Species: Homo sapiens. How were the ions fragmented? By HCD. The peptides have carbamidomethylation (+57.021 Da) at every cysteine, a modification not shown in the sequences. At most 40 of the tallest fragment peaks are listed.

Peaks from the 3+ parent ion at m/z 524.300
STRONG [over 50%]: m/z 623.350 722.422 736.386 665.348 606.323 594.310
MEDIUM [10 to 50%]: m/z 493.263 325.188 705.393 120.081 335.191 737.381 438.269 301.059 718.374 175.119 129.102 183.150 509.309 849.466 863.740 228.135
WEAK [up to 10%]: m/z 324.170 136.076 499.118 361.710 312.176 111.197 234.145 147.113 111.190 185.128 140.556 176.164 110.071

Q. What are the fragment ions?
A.
y1: 147.113
y2: 234.145
y3: 335.191
y5: 493.263
y6: 594.310
y7: 665.348
y8: 736.386
y9: 849.466
b3: 325.188
b4: 438.269
b5: 509.309
b6: 623.350
b7: 722.422
y1-H2O: 129.102
y7-H2O++: 324.170
y8-H2O: 718.374
b6-NH3: 606.323
b7-NH3: 705.393
a2: 183.150
internal LA: 185.128
internal IN: 228.135

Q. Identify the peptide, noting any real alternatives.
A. PINLANVIAATGTTSK, 99%

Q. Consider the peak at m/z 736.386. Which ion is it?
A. m/z 736.386 represents y8, namely the last 8 residues (AATGTTSK), charge 1+.

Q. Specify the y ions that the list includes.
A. y1, y2, y3, y5, y6, y7, y8 and y9.